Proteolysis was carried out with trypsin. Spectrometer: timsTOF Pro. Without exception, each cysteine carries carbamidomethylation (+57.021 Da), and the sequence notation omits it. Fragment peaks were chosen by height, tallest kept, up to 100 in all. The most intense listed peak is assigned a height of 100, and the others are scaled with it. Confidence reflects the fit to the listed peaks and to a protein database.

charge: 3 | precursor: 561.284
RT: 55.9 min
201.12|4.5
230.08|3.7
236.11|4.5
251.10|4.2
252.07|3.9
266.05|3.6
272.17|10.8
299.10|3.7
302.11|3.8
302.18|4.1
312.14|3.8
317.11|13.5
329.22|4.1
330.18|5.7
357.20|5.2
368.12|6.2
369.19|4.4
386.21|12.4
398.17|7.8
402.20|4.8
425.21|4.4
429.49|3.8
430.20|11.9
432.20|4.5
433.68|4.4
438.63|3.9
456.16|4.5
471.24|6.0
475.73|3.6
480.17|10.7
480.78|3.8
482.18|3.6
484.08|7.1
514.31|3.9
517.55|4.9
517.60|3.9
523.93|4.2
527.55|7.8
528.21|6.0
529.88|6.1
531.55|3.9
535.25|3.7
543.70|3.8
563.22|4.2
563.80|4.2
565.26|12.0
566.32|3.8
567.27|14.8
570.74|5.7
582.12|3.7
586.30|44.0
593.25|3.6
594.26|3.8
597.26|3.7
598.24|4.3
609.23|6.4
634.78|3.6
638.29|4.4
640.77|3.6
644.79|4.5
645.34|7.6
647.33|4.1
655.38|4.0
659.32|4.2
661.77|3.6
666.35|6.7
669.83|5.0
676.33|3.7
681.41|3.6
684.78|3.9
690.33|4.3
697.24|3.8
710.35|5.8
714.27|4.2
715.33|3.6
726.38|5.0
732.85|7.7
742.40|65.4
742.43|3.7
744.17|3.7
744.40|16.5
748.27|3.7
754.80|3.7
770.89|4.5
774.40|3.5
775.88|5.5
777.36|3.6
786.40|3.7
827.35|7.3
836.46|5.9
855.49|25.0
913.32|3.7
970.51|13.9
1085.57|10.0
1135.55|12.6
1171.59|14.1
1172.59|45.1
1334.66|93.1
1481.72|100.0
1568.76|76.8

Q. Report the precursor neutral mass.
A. The neutral mass is 1680.830 Da, from (m/z − 1.00728) × 3.

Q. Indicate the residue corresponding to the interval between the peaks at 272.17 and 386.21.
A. The gap equals 114.04 and corresponds to asparagine (N), which has a residue mass of 114.04.

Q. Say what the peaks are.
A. {"y2 +PR": 272.17, "y3 +N": 386.21, "y4 +K": 514.31, "y6 +PM": 742.40, "y7 +L": 855.49, "y8 +D": 970.51, "y10 +SN": 1171.59, "y10^2": 586.30, "y11 +Y": 1334.66, "y12 +F": 1481.72, "y13 +S": 1568.76, "b2 +LS": 201.12, "b7": 827.35, "y3-NH3": 369.19, "y11-NH3^2": 659.32, "y12-NH3^2": 732.85, "y13-H2O^2": 775.88, "b3-H2O": 330.18, "internal ND": 230.08, "internal YS": 251.10, "internal SND-H2O": 299.10, "internal SND": 317.11, "internal PMK": 357.20, "internal SFY": 398.17, "internal SNDL": 430.20, "internal PMKN": 471.24, "internal YSND": 480.17}

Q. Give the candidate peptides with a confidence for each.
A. LSFYSNDLPMKNPR
Conf.: 99%

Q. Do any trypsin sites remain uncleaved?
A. 1 (after K11).

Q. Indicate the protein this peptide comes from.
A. TonB-dependent receptor (BKM63_12410, A0A1J7BRV5), residues 364 to 377 (other genes whose proteins hold it: 1).

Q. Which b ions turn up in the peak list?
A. b2 and b7.

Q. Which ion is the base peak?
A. At m/z 1481.72: y12, corresponding to the last 12 residues (FYSNDLPMKNPR), charge 1+.